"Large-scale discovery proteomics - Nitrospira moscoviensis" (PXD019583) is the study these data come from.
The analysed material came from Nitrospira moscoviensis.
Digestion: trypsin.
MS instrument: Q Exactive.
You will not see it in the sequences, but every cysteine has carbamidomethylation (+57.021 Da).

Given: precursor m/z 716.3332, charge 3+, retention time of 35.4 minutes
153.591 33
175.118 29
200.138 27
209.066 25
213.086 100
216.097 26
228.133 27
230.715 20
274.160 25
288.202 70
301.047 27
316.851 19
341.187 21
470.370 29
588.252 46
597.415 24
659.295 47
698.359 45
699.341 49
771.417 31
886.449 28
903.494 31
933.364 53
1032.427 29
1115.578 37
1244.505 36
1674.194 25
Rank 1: KLFIGETNPDVNCASCHGK, 90%
PTMs: only the fixed ones
Precursor error: -7.3 ppm
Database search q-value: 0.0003
Protein: Putative Cytochrome c (NITMOv2_0731, A0A0K2G980)
Organism: Nitrospira moscoviensis
Order taken from the database: K1-N8, P9-D10, N12-C13, S15-C16, H17-K19
Labelled peaks: y_3 341.187, y_5 588.252, y_6 659.295, b_8 903.494, y_8 933.364, y_9 1032.427, b_10 1115.578, y_11 1244.505